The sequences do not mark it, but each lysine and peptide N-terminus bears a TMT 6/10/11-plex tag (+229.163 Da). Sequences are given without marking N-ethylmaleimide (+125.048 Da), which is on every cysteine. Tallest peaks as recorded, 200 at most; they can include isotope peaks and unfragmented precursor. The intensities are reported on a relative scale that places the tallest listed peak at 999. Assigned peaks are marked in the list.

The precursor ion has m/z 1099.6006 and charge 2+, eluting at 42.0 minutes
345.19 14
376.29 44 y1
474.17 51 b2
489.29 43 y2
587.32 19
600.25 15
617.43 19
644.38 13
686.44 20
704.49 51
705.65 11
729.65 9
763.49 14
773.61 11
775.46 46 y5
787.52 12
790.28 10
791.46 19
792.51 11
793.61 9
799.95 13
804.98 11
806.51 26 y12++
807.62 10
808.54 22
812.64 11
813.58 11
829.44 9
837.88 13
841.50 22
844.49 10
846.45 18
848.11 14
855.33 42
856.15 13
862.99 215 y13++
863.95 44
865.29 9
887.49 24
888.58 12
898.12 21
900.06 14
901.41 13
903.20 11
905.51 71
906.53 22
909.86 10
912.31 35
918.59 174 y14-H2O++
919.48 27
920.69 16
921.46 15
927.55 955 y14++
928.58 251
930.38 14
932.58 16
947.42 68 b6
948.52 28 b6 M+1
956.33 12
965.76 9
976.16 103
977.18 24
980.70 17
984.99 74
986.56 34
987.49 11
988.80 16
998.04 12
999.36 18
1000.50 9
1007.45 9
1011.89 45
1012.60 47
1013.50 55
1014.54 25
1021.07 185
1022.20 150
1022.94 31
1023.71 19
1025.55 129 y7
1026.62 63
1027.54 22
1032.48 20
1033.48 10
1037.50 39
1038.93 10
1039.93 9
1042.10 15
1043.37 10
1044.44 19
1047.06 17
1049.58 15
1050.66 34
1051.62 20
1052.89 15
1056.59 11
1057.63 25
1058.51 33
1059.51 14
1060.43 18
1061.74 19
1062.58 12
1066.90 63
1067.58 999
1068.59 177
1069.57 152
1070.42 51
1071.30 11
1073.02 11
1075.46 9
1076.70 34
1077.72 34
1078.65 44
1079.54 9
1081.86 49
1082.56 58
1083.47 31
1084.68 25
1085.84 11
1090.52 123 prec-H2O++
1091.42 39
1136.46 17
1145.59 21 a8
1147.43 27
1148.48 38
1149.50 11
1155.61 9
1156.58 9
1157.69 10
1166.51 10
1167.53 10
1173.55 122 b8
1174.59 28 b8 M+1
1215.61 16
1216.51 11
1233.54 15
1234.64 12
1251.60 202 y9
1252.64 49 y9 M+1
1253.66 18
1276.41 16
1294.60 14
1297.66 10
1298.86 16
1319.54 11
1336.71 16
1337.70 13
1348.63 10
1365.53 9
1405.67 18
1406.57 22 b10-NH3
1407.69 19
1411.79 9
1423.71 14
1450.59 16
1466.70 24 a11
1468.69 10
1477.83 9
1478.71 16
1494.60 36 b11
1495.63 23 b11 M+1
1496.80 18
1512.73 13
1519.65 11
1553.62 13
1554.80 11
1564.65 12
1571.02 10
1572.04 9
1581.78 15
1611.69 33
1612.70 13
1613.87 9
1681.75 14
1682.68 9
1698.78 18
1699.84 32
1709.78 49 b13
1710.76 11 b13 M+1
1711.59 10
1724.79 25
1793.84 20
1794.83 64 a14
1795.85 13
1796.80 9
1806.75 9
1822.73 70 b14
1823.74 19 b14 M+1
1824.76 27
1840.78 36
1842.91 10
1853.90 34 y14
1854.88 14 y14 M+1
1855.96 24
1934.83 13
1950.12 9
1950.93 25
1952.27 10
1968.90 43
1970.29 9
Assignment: DELGFRPEYSASQLK
Assignment confidence: confident, 99%
Close rivals: -
Formula: C93[13C]8H158N22[15N]2O30 | Calculated monoisotopic mass: 2197.1785 Da | Share of listed intensity explained: 34% | Order not shown by the fragments: G4-R6, P7-E8, Y9-S10, S12-Q13

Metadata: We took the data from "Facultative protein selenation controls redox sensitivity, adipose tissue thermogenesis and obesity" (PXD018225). The sample under study is from Mus musculus. The study developed a mass spectrometric method to detect selenium incorporated into proteins in place of sulfur, focusing on thermogenic adipose tissue in mice. It examined facultative selenocysteine incorporation at cysteine sites such as UCP1 C253 and the effect of dietary selenium supplementation. The sample was digested using trypsin. For these measurements the instrument was LTQ Orbitrap Velos and fragmentation was done by CID. The fragment scans are low resolution (about ±0.5 m/z).